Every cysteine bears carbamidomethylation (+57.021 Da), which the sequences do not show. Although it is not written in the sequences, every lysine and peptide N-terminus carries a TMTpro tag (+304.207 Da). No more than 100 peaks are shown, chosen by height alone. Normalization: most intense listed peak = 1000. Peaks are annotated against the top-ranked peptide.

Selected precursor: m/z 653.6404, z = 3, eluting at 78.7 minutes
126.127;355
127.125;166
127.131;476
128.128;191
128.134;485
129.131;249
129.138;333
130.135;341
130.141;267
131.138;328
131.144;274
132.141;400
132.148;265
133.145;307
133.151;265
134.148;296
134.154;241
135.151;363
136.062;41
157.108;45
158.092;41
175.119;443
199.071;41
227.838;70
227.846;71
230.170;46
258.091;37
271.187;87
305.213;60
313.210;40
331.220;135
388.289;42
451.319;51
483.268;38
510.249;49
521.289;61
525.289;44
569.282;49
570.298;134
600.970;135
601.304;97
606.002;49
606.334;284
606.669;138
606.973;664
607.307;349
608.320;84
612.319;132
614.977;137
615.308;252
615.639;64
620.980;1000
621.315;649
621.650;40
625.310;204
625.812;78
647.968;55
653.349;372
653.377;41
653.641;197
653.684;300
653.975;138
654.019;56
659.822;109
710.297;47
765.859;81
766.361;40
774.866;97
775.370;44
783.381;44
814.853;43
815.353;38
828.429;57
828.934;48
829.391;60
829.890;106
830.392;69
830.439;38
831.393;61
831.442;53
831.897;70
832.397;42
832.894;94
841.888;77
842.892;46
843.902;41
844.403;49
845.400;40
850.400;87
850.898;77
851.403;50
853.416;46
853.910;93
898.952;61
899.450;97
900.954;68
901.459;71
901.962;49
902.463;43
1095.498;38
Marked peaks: reporter ion 126.13; reporter ion 127.13; reporter ion 127.13; reporter ion 128.13; reporter ion 128.13; reporter ion 129.13; reporter ion 129.14; reporter ion 130.14; reporter ion 130.14; reporter ion 131.14; reporter ion 131.14; reporter ion 132.14; reporter ion 132.15; reporter ion 133.15; reporter ion 133.15; reporter ion 134.15; reporter ion 134.15; reporter ion 135.15; y1-18 157.11; y1-17 158.09; y1 175.12; tag ion 305.21; y2-18 313.21; y2 331.22; b2 521.29; y4-18 525.29; b3 608.32; y5-98 612.32; p-98^3+ 620.98; p-98^3+ M+1 621.32; p-98^3+ M+2 621.65; b8^2+ 625.31; b8^2+ M+1 625.81; p-17^3+ 647.97; p^3+ 653.64; p^3+ M+1 653.98; b9-98^2+ 659.82; y5 710.30; b11-98^2+ 765.86; b11-98^2+ M+1 766.36; b11^2+ 814.85; b11^2+ M+1 815.35
Best candidate: SESPCLRDS[+79.9663]PDRR
Match confidence: 99%
Modified residues: phosphorylation on S9
Formula: C69[13C]7H129N24[15N]2O30PS
Bonds covered: 5 of 12
Protein: DNA-binding protein SATB2 (SATB2, Q9UPW6)
Protein positions: 5-17
Protein's organism: Homo sapiens

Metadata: Taxon: Homo sapiens. Conditions of this sample: method: TMTpro 18-plex, Orbitrap HCD MS2. The peptides result from digestion with trypsin. The experiment used HCD for fragmentation.